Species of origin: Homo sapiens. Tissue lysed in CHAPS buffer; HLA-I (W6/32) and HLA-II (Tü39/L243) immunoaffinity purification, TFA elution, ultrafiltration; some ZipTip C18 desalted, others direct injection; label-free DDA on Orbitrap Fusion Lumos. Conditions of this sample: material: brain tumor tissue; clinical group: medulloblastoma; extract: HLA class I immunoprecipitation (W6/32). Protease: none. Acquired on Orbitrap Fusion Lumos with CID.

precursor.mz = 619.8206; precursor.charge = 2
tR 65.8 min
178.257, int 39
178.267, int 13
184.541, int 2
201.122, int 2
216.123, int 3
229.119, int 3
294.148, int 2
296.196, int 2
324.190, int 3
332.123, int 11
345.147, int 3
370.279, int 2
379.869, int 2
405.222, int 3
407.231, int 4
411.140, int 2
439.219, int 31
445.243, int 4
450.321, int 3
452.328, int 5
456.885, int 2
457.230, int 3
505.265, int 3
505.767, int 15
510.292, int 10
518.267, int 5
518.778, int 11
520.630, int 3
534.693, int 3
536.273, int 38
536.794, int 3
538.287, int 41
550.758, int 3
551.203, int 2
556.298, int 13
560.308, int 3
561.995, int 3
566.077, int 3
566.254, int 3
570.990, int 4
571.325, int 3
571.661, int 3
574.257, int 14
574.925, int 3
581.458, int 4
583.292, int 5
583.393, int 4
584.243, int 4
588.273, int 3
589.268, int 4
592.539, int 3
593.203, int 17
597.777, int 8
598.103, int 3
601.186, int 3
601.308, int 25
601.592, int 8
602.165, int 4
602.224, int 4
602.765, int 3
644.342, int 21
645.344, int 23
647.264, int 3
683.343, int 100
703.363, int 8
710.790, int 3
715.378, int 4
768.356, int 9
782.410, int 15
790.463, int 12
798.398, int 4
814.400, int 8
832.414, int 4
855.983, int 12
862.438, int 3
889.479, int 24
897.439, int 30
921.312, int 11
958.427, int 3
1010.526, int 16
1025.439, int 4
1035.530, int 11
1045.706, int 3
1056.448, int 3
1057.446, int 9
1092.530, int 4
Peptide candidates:
* EVIDVFEIM[Oxidation]K (confidence 99%)
PTMs: oxidation on M9 | Molecular formula: C56H91N11O18S | Monoisotopic mass: 1237.6264 Da | Error: +0.2 ppm | Explained intensity: 44% | Organism: Homo sapiens | Order not fixed by the main ion series: E1-V2
Explained peaks: 201.122 a2, 229.119 b2, 294.148 y2, 324.190 b3-H2O, 407.231 y3, 439.219 b4-H2O, 457.230 b4, 505.767 y8(2+), 518.267 y4-H2O, 536.273 y4, 538.287 b5-H2O, 556.298 b5, 683.343 y5, 703.363 b6, 782.410 y6, 814.400 b7-H2O, 832.414 b7, 897.439 y7, 1010.526 y8, 1092.530 b9